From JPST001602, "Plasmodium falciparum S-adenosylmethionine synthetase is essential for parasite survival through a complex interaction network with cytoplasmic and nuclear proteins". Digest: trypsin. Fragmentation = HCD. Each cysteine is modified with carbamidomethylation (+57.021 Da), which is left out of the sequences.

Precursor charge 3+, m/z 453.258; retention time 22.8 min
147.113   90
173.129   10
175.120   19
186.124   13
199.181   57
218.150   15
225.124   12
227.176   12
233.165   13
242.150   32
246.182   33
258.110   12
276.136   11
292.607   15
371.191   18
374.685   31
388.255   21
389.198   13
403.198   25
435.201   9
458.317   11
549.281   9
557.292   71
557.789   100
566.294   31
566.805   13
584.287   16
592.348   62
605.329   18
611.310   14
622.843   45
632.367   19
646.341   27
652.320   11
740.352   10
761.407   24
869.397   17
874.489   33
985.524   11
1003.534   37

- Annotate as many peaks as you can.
  y1 +K 147.11, y2 +V 246.18, y5 +KEE 632.37, y6 +E 761.41, y7 +L 874.49, y8 +E 1003.53, y10 2+ +LQ 622.84, b2 +IL 227.18, y8-H2O 985.52, y9-H2O 2+ 557.29, y9-NH3 2+ 557.79, a2 199.18, int(LQ) 242.15, int(QE) 258.11, int(LQE) 371.19

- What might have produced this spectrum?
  {"ILQELEKEEVK": "99%"}

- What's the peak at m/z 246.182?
  The ion y2 accounts for m/z 246.182: the last 2 residues (VK), charge 1+.

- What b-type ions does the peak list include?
  b2.